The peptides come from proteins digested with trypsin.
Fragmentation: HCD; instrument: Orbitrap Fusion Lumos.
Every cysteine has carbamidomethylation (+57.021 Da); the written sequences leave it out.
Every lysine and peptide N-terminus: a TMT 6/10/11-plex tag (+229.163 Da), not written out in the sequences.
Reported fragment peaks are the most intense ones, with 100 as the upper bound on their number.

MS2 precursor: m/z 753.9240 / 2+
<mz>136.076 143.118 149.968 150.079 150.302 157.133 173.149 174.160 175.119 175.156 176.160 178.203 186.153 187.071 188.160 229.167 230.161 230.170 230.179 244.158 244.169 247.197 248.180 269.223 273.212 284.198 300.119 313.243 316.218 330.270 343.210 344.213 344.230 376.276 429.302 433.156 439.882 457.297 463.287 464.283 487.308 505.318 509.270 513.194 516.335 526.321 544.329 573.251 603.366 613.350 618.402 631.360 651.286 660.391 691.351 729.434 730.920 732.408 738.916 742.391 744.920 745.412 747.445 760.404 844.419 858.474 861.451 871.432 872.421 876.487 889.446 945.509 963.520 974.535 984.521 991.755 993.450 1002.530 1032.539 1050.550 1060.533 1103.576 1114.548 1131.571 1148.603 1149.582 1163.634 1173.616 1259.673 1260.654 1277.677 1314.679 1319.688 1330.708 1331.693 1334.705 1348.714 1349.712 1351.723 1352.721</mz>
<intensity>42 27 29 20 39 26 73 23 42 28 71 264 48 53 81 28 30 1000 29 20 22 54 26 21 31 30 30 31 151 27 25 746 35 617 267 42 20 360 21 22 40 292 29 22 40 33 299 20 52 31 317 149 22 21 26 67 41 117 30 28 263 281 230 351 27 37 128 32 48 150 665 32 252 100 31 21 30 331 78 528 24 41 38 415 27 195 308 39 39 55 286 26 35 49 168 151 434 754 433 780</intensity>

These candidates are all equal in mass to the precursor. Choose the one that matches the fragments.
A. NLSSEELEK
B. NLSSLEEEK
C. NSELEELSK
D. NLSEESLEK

Candidate A. Matched b and y ions by option: 16 for A, 12 for B, 4 for C and 12 for D.

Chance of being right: 99%
Identified fragments: {"230.17": "whole tag", "344.21": "b1", "889.45": "b6", "376.28": "y1", "1050.55": "y7", "1131.57": "b8", "457.30": "b2", "760.40": "b5", "1002.53": "b7", "618.40": "y3", "1163.63": "y8", "544.33": "b3", "505.32": "y2", "745.41": "prec-NH3++", "429.30": "a2", "744.92": "prec-H2O++", "963.52": "y6", "747.45": "y4", "316.22": "a1", "876.49": "y5", "631.36": "b4", "861.45": "a6", "732.41": "a5", "974.54": "a7", "1032.54": "y7-H2O", "729.43": "y4-H2O", "603.37": "a4", "872.42": "b6-NH3", "433.16": "int. SSEE", "1103.58": "a8", "516.34": "a3", "487.31": "y2-H2O", "1114.55": "b8-NH3", "858.47": "y5-H2O", "526.32": "b3-H2O", "945.51": "y6-H2O", "871.43": "b6-H2O", "613.35": "b4-H2O", "984.52": "b7-H2O", "742.39": "b5-H2O"}